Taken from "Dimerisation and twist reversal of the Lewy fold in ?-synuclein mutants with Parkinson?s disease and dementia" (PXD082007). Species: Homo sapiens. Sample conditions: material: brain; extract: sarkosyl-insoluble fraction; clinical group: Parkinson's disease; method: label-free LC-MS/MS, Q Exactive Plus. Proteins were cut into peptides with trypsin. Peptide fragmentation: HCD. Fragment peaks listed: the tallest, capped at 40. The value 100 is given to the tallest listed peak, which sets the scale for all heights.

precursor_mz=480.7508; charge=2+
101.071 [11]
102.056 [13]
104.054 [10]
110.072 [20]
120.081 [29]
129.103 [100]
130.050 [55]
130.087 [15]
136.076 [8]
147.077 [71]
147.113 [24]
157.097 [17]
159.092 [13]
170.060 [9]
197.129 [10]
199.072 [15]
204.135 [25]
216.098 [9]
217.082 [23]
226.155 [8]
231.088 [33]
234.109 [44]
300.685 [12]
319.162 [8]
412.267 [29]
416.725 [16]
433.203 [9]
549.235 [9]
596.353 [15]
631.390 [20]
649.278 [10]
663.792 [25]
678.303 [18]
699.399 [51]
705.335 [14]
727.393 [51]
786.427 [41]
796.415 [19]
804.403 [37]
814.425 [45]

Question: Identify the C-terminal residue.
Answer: Glutamine, written Q.

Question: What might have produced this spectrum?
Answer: GVVRPSMSQ
Confidence: secure
Competing matches: -

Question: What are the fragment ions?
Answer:
| m/z | ion |
|---|---|
| 147.077 | y1 |
| 234.109 | y2 |
| 549.235 | y5 |
| 705.335 | y6 |
| 804.403 | y7 |
| 157.097 | b2 |
| 412.267 | b4 |
| 596.353 | b6 |
| 727.393 | b7 |
| 814.425 | b8 |
| 130.050 | y1-NH3 |
| 216.098 | y2-H2O |
| 217.082 | y2-NH3 |
| 796.415 | b8-H2O |
| 129.103 | a2 |
| 699.399 | a7 |
| 786.427 | a8 |
| 101.071 | immonium Q |
| 104.054 | immonium M |